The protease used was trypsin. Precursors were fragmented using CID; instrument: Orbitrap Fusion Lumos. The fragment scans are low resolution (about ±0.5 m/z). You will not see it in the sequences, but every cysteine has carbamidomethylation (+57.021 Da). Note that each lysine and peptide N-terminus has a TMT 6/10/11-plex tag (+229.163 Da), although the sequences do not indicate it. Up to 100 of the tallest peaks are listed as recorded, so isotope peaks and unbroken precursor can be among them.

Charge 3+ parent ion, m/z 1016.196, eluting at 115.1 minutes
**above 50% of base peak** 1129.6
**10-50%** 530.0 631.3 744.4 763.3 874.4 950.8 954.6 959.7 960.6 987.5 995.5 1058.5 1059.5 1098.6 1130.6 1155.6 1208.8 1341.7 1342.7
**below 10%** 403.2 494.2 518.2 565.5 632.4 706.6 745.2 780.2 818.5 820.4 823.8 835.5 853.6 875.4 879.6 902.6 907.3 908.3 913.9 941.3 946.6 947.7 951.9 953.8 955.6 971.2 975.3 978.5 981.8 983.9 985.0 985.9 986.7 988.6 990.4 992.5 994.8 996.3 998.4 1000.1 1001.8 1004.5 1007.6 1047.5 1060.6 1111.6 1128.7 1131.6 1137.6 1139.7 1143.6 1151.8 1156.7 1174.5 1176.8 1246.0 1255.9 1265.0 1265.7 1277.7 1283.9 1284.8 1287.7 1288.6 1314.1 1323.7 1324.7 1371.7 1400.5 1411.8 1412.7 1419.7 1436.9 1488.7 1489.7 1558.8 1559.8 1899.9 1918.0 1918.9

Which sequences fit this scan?
1. ELGCGGALAAPGGAFFGEGSGPIILDDLR (confident, 99%)

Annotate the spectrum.
y(3) at 403.2, y(4) at 518.2, b(9)^2 at 530.0, y(5) at 631.3, y(5) iso1 at 632.4, b(14)^2 at 706.6, y(6) at 744.4, y(15)^2 at 818.5, b(7) at 874.4, b(7) iso1 at 875.4, b(18)^2 at 946.6, y(8) at 954.6, y(8) iso1 at 955.6, y(19)^2 at 959.7, b(8) at 987.5, b(8) iso1 at 988.6, y(20)^2 at 995.5, b(9) at 1058.5, b(9) iso1 at 1059.5, y(10) at 1098.6, b(10)-H2O at 1111.6, b(10) at 1129.6, b(10) iso1 at 1130.6, y(11)-H2O at 1137.6, y(11) at 1155.6, y(11) iso1 at 1156.7, b(24)^2 at 1208.8, y(12) at 1284.8, y(13) at 1341.7, y(13) iso1 at 1342.7, b(14) at 1411.8, b(14) iso1 at 1412.7, b(28)^2 at 1436.9, y(14) at 1488.7, y(14) iso1 at 1489.7, b(15) at 1558.8, b(15) iso1 at 1559.8, y(19) at 1918.0

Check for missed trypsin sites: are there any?
No, none.

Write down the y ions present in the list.
y3, y4, y5, y6, y8, y10, y11, y12, y13, y14, y15, y19 and y20.

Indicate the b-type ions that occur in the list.
b7, b8, b9, b10, b14, b15, b18, b24 and b28.

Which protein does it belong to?
Soluble scavenger receptor cysteine-rich domain-containing protein SSC5D (SSC5D, A1L4H1), residues 344 to 372.